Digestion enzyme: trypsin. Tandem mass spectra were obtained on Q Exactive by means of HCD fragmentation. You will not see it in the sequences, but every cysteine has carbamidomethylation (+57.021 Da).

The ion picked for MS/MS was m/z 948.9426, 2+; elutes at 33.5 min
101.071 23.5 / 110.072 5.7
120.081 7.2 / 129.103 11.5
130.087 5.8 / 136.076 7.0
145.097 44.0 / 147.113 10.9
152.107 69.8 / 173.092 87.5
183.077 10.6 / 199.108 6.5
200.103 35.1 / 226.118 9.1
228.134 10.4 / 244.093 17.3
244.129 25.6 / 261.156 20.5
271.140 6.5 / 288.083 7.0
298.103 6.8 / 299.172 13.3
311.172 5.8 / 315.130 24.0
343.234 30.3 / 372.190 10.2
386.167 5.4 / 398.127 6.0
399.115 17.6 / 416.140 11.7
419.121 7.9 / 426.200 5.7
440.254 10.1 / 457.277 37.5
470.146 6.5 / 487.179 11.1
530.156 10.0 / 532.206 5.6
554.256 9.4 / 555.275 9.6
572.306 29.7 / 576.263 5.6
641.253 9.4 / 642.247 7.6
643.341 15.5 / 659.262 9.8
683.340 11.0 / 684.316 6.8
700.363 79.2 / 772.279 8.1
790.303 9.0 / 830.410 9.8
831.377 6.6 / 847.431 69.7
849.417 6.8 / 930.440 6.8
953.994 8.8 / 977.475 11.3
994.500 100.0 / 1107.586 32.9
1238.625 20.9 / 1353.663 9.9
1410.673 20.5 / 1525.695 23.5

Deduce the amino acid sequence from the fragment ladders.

The precursor has m/z 948.9426 and charge 2+, which gives a neutral mass of 1895.871 Da.

y ions, from the C-terminus, starting at water plus a proton (19.018):
y1 147.113: +128.095 = K
y 343.234: +196.121 = maybe P + V; order not shown
y 457.277: +114.043 = N
y 572.306: +115.029 = D
y 643.341: +71.035 = A
y 700.363: +57.022 = G
y 847.431: +147.068 = F
y 994.500: +147.069 = F
y 1107.586: +113.086 = L/I
y 1238.625: +131.039 = M
y 1353.663: +115.038 = D
y 1410.673: +57.010 = G
y 1525.695: +115.022 = D
Between the last y ion and the whole peptide (MH+): 371.18 = a gap that this step does not resolve

From the N-terminus, the b series, with one proton (1.007) as its origin:
b2 173.092: +172.085 = maybe A + T; order not shown
b3 244.129: +71.037 = A
b4 372.190: +128.061 = Q
b 659.262: +287.072 = a gap that this step does not resolve
b 790.303: +131.041 = M

That gives {172.085}AQDGDMLFFGADN{196.121}K; these steps do not settle the rest. Read L as L or I.

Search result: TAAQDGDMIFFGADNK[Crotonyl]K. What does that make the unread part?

The gap of 172.085 is TA, calculated 172.085.
The gap of 196.121 is K[Crotonyl], calculated 196.121.
Peptide mass: 1895.872 Da (calculated).

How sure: confident, 99%
Peak annotations: 101.07 imm Q, 120.08 imm F, 129.10 y1-H2O, 130.09 y1-NH3, 145.10 a2, 147.11 y1, 173.09 b2, 200.10 internal AQ, 226.12 b3-H2O, 244.09 internal QD, 244.13 b3, 271.14 internal AAQ, 288.08 internal DGD, 311.17 internal NK[Crotonyl], 315.13 internal AQD, 343.23 y2, 372.19 b4, 386.17 internal AAQD, 416.14 internal QDGD, 419.12 internal DGDM, 426.20 internal DNK[Crotonyl], 440.25 y3-NH3, 457.28 y3, 555.28 y4-NH3, 572.31 y4, 641.25 b7-H2O, 643.34 y5, 659.26 b7, 683.34 y6-NH3, 700.36 y6, 790.30 b8, 830.41 y7-NH3, 847.43 y7, 977.48 y8-NH3, 994.50 y8, 1107.59 y9, 1238.63 y10, 1353.66 y11, 1410.67 y12, 1525.70 y13